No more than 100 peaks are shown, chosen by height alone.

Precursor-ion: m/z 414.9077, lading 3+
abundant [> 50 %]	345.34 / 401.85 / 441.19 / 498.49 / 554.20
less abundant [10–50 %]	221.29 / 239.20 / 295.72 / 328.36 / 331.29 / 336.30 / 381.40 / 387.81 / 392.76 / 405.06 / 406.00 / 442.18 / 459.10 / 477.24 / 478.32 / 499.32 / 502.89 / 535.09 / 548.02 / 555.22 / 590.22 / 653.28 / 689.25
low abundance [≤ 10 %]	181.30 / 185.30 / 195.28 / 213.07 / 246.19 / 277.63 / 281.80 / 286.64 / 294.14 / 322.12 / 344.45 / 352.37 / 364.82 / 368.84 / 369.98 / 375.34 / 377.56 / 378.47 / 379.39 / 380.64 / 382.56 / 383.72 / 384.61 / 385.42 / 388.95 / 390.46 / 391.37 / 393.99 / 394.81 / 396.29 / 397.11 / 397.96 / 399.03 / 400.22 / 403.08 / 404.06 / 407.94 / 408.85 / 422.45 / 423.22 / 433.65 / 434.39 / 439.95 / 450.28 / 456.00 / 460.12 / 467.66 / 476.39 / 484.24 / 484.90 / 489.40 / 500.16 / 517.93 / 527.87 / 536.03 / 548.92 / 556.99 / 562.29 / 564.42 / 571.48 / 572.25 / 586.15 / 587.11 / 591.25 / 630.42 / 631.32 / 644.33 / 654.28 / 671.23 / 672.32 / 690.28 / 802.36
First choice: THTHIVIPYR(+6.02) (0.99)
Bond coverage: 6 of 9 | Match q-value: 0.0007 | Protein: Amyloid-beta precursor protein (App, P12023) | Position in protein: 107-116 | Observed mass: 1241.701 Da | Order not fixed by the main ion series: T3-H4, P8-R10
Peak annotations: 441.19: y(3), 221.29: y(3)^2, 554.20: y(4), 653.28: y(5), 502.89: y(8)^2, 381.40: y(9)^3, 477.24: b(4), 590.22: b(5), 295.72: b(5)^2, 689.25: b(6), 345.34: b(6)^2, 802.36: b(7), 401.85: b(7)^2, 459.10: b(4)-H2O, 336.30: b(6)-H2O^2, 392.76: b(7)-H2O^2, 239.20: b(4)^2 or b(2), 442.18: y(3) isotope, 460.12: b(4)-H2O isotope, 478.32: b(4) isotope, 555.22: y(4) isotope, 591.25: b(5) isotope, 654.28: y(5) isotope, 690.28: b(6) isotope

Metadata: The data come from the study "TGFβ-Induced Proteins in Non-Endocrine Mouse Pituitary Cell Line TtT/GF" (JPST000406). Sample organism: Mus musculus. Experimental condition: strain: TtT/GF; material: cultured cells; silac mix: vehicle (light) and SB431542 TGFβ receptor I inhibitor (heavy); fraction: fraction 22. The proteins had been digested by trypsin. Spectrometer: LTQ Orbitrap. Fragment masses are of low resolution, good to about 0.5 m/z.